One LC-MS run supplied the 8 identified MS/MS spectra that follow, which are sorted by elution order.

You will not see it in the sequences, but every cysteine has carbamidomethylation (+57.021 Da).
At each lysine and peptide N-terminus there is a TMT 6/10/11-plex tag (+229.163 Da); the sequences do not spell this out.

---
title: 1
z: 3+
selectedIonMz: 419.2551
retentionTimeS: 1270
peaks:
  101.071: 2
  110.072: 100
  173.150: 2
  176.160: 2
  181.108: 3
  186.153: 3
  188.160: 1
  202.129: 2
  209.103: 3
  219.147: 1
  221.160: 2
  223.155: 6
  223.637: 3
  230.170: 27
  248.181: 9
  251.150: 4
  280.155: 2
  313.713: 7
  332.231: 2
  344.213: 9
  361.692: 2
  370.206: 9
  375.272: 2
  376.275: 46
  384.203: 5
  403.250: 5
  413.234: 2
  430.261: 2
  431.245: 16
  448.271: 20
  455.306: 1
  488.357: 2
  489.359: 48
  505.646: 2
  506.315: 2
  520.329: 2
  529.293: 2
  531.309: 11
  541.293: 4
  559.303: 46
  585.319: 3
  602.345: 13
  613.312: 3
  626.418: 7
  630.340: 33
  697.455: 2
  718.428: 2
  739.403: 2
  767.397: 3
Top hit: NSQAHLK (prob. 99%)
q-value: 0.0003
Peak labels:
| m/z | ion |
|---|---|
| 376.275 | y1 |
| 489.359 | y2 |
| 626.418 | y3 |
| 313.713 | y3++ |
| 697.455 | y4 |
| 344.213 | b1 |
| 431.245 | b2 |
| 559.303 | b3 |
| 630.340 | b4 |
| 767.397 | b5 |
| 384.203 | b5++ |
| 413.234 | b2-H2O |
| 541.293 | b3-H2O |
| 613.312 | b4-NH3 |
| 403.250 | a2 |
| 531.309 | a3 |
| 602.345 | a4 |
| 739.403 | a5 |
| 181.108 | internal-AH-CO |
| 209.103 | internal-AH |
| 223.155 | internal-HL-CO |
| 251.150 | internal-HL |
| 101.071 | immonium Q |
| 110.072 | immonium H |
| 230.170 | tag ion |

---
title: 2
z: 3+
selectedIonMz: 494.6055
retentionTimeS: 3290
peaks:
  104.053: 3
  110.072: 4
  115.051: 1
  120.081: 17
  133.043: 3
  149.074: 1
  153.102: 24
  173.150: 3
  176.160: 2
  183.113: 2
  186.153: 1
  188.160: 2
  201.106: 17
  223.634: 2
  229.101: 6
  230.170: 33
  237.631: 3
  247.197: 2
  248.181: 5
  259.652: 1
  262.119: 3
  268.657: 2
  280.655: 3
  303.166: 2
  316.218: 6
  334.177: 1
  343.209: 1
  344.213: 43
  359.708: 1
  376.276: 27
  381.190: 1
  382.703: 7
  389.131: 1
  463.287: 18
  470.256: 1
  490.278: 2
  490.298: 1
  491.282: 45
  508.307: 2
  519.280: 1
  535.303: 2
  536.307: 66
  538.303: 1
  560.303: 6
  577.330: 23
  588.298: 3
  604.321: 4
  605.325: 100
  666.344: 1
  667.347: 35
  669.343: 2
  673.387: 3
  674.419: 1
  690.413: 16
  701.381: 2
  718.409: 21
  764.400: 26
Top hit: NFNLPMCK (prob. 99%)
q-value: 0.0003
Peak labels:
| m/z | ion |
|---|---|
| 376.276 | y1 |
| 536.307 | y2 |
| 268.657 | y2++ |
| 667.347 | y3 |
| 334.177 | y3++ |
| 764.400 | y4 |
| 382.703 | y4++ |
| 344.213 | b1 |
| 491.282 | b2 |
| 605.325 | b3 |
| 718.409 | b4 |
| 519.280 | y2-NH3 |
| 588.298 | b3-NH3 |
| 701.381 | b4-NH3 |
| 316.218 | a1 |
| 463.287 | a2 |
| 577.330 | a3 |
| 690.413 | a4 |
| 201.106 | internal-PM-CO |
| 229.101 | internal-PM |
| 262.119 | internal-FN |
| 389.131 | internal-PMC |
| 104.053 | immonium M |
| 120.081 | immonium F |
| 133.043 | immonium C(cam) |
| 230.170 | tag ion |

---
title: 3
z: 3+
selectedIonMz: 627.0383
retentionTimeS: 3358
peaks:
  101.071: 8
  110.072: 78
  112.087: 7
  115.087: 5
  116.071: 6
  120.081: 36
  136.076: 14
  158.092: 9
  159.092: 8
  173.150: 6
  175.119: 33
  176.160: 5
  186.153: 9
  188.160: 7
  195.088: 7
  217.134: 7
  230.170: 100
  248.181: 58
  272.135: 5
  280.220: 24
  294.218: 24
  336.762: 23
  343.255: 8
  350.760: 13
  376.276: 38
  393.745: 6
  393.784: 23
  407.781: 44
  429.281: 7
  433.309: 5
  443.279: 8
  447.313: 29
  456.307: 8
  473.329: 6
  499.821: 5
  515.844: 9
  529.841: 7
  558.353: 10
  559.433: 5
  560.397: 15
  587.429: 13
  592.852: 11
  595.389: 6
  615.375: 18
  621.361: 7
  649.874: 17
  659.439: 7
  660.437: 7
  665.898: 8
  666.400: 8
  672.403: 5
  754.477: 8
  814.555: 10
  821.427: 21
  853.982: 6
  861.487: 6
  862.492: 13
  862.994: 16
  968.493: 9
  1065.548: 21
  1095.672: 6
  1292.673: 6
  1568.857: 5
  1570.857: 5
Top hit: KLNPFGNTFLNR (prob. 99%)
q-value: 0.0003
Peak labels:
| m/z | ion |
|---|---|
| 175.119 | y1 |
| 821.427 | y7 |
| 968.493 | y8 |
| 1065.548 | y9 |
| 1292.673 | y11 |
| 587.429 | b1 |
| 294.218 | b1++ |
| 350.760 | b2++ |
| 814.555 | b3 |
| 407.781 | b3++ |
| 456.307 | b4++ |
| 529.841 | b5++ |
| 558.353 | b6++ |
| 615.375 | b7++ |
| 665.898 | b8++ |
| 158.092 | y1-NH3 |
| 272.135 | y2-NH3 |
| 559.433 | a1 |
| 621.361 | precursor-NH3+++ |
| 112.087 | immonium R-NH3 |
| 120.081 | immonium F |
| 230.170 | tag ion |
| 666.400 | b8++ isotope |

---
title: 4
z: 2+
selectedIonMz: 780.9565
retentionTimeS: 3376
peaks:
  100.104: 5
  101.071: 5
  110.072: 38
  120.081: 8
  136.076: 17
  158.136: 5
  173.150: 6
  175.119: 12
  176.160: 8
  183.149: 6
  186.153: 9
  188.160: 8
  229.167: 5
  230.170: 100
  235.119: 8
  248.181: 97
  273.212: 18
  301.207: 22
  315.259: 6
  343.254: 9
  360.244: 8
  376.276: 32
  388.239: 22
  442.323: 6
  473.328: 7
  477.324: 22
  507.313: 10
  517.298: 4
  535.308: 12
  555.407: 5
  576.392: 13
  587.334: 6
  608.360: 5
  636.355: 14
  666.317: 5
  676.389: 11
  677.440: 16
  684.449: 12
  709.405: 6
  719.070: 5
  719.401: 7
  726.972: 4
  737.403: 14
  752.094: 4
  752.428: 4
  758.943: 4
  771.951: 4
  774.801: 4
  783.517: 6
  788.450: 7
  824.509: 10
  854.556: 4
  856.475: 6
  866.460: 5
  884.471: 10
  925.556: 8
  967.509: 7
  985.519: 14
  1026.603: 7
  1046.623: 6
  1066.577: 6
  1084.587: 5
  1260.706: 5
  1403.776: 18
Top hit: ASFTTFTVTK (prob. 99%)
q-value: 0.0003
Peak labels:
| m/z | ion |
|---|---|
| 376.276 | y1 |
| 477.324 | y2 |
| 576.392 | y3 |
| 677.440 | y4 |
| 824.509 | y5 |
| 925.556 | y6 |
| 1026.603 | y7 |
| 587.334 | y8++ |
| 1260.706 | y9 |
| 301.207 | b1 |
| 388.239 | b2 |
| 535.308 | b3 |
| 636.355 | b4 |
| 737.403 | b5 |
| 884.471 | b6 |
| 985.519 | b7 |
| 1084.587 | b8 |
| 517.298 | b3-H2O |
| 866.460 | b6-H2O |
| 967.509 | b7-H2O |
| 1066.577 | b8-H2O |
| 273.212 | a1 |
| 360.244 | a2 |
| 507.313 | a3 |
| 608.360 | a4 |
| 709.405 | a5 |
| 856.475 | a6 |
| 771.951 | precursor-H2O++ |
| 120.081 | immonium F |
| 230.170 | tag ion |

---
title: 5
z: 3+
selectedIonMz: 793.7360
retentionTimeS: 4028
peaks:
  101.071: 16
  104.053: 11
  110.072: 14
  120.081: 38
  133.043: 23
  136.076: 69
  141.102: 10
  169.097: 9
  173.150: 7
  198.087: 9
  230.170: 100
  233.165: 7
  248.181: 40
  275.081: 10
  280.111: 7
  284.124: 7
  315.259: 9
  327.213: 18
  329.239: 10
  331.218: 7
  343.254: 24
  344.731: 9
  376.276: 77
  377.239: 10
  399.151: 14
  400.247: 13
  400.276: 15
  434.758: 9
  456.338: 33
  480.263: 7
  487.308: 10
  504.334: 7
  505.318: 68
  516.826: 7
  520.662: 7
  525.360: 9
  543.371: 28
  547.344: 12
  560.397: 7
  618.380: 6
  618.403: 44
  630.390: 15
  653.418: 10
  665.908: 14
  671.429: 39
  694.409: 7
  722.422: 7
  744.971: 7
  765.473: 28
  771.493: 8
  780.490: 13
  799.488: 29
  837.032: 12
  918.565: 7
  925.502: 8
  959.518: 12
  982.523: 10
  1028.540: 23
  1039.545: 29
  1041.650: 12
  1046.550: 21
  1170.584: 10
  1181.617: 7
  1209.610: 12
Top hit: LLSQQCSYMGGCFLEK (prob. 99%)
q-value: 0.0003
Peak labels:
| m/z | ion |
|---|---|
| 376.276 | y1 |
| 505.318 | y2 |
| 618.403 | y3 |
| 765.473 | y4 |
| 925.502 | y5 |
| 982.523 | y6 |
| 1039.545 | y7 |
| 1170.584 | y8 |
| 343.254 | b1 |
| 456.338 | b2 |
| 543.371 | b3 |
| 671.429 | b4 |
| 799.488 | b5 |
| 959.518 | b6 |
| 1046.550 | b7 |
| 1209.610 | b8 |
| 487.308 | y2-H2O |
| 525.360 | b3-H2O |
| 653.418 | b4-H2O |
| 1028.540 | b7-H2O |
| 315.259 | a1 |
| 771.493 | a5 |
| 1181.617 | a8 |
| 275.081 | internal-GGC |
| 101.071 | immonium Q |
| 104.053 | immonium M |
| 120.081 | immonium F |
| 133.043 | immonium C(cam) |
| 136.076 | immonium Y |
| 230.170 | tag ion |

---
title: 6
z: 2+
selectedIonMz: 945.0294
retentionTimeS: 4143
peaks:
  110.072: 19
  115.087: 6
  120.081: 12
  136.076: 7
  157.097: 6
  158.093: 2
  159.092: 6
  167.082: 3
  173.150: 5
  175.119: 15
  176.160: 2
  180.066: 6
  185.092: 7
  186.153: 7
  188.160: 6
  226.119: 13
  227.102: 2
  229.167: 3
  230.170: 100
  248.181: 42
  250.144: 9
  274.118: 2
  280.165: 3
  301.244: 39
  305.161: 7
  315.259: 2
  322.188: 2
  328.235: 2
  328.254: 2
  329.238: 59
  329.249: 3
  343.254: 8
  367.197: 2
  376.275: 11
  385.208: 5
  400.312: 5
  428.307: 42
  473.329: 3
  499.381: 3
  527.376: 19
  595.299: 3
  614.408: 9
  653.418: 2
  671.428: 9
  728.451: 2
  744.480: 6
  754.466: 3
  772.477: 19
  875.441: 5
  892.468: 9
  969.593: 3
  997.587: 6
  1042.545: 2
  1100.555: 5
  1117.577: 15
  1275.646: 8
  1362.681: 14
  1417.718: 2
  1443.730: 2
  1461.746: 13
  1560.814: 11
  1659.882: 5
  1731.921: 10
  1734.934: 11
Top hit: VVVSGTPQPSLSWFR (prob. 99%)
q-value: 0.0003
Peak labels:
| m/z | ion |
|---|---|
| 175.119 | y1 |
| 322.188 | y2 |
| 595.299 | y4 |
| 892.468 | y7 |
| 1117.577 | y9 |
| 1275.646 | y11 |
| 1362.681 | y12 |
| 1461.746 | y13 |
| 1560.814 | y14 |
| 329.238 | b1 |
| 428.307 | b2 |
| 527.376 | b3 |
| 614.408 | b4 |
| 671.428 | b5 |
| 772.477 | b6 |
| 997.587 | b8 |
| 158.093 | y1-NH3 |
| 305.161 | y2-NH3 |
| 875.441 | y7-NH3 |
| 1100.555 | y9-NH3 |
| 1443.730 | y13-H2O |
| 653.418 | b5-H2O |
| 754.466 | b6-H2O |
| 301.244 | a1 |
| 400.312 | a2 |
| 499.381 | a3 |
| 744.480 | a6 |
| 969.593 | a8 |
| 157.097 | internal-PS-CO |
| 167.082 | internal-PS-H2O |
| 185.092 | internal-PS |
| 226.119 | internal-PQ |
| 274.118 | internal-SW |
| 385.208 | internal-PSLS |
| 120.081 | immonium F |
| 159.092 | immonium W |
| 230.170 | tag ion |

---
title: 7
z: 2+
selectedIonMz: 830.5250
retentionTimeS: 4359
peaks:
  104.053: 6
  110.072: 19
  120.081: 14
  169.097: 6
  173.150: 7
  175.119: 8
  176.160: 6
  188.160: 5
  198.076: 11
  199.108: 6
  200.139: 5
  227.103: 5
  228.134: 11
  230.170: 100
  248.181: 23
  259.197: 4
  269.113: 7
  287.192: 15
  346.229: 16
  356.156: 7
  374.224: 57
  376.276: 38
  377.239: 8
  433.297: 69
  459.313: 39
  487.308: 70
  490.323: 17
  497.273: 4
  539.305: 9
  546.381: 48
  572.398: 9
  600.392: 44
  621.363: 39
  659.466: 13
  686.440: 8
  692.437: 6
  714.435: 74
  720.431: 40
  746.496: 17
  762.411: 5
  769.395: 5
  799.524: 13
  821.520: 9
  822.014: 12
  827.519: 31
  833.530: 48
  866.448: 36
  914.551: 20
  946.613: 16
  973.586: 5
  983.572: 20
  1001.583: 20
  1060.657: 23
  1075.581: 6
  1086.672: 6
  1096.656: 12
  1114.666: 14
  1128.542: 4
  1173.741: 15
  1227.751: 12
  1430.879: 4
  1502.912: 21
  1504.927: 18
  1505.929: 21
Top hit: GSIINISSIIGK (prob. 99%)
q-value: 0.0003
Peak labels:
| m/z | ion |
|---|---|
| 376.276 | y1 |
| 433.297 | y2 |
| 546.381 | y3 |
| 659.466 | y4 |
| 746.496 | y5 |
| 833.530 | y6 |
| 946.613 | y7 |
| 1060.657 | y8 |
| 1173.741 | y9 |
| 287.192 | b1 |
| 374.224 | b2 |
| 487.308 | b3 |
| 600.392 | b4 |
| 714.435 | b5 |
| 827.519 | b6 |
| 914.551 | b7 |
| 1001.583 | b8 |
| 1114.666 | b9 |
| 1227.751 | b10 |
| 983.572 | b8-H2O |
| 1096.656 | b9-H2O |
| 259.197 | a1 |
| 346.229 | a2 |
| 459.313 | a3 |
| 572.398 | a4 |
| 686.440 | a5 |
| 799.524 | a6 |
| 973.586 | a8 |
| 1086.672 | a9 |
| 821.520 | precursor-H2O++ |
| 822.014 | precursor-NH3++ |
| 200.139 | internal-IN-CO |
| 228.134 | internal-IN |
| 230.170 | tag ion |

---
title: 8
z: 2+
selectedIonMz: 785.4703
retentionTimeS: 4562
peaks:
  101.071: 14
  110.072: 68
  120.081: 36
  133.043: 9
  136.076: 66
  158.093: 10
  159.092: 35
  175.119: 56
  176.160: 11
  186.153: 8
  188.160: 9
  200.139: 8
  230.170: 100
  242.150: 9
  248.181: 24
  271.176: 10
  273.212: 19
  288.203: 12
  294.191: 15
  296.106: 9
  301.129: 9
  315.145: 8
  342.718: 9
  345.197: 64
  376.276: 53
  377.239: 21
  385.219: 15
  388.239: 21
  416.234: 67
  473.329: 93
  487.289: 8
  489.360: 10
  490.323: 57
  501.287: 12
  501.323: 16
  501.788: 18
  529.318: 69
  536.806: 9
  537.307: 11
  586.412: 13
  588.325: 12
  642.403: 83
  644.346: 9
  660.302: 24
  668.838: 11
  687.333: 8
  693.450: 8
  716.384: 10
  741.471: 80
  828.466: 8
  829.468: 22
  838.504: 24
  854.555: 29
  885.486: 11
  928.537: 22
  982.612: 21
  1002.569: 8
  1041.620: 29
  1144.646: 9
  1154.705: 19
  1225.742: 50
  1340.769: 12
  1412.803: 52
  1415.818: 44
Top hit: DALLVIQWNIR (prob. 99%)
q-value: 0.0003
Peak labels:
| m/z | ion |
|---|---|
| 175.119 | y1 |
| 288.203 | y2 |
| 588.325 | y4 |
| 716.384 | y5 |
| 829.468 | y6 |
| 928.537 | y7 |
| 1041.620 | y8 |
| 1154.705 | y9 |
| 1225.742 | y10 |
| 345.197 | b1 |
| 416.234 | b2 |
| 529.318 | b3 |
| 642.403 | b4 |
| 741.471 | b5 |
| 854.555 | b6 |
| 982.612 | b7 |
| 158.093 | y1-NH3 |
| 271.176 | y2-NH3 |
| 385.219 | y3-NH3 |
| 388.239 | a2 |
| 501.323 | a3 |
| 242.150 | internal-IQ |
| 301.129 | internal-WN |
| 315.145 | internal-QW |
| 101.071 | immonium Q |
| 159.092 | immonium W |
| 230.170 | tag ion |

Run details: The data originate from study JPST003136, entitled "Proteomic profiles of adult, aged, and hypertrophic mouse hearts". The sample analysed here came from Mus musculus. The study examines how protein isoform usage in the mouse heart changes with age and with isoproterenol-induced pathological hypertrophy, compared with the fetal gene program. Adult and aged mice of both sexes received saline or isoproterenol by osmotic pump for 7 or 14 days. Left ventricle proteomes were multiplexed with TMT 10-plex. Left ventricles homogenized and sonicated, trypsin digested, TMT 10-plex labelled, high-pH reversed-phase fractionated; nanoLC on Easy-nLC, 120 min gradient, Q-Exactive HF DDA top 15. The digesting enzyme was trypsin. Acquired with HCD fragmentation.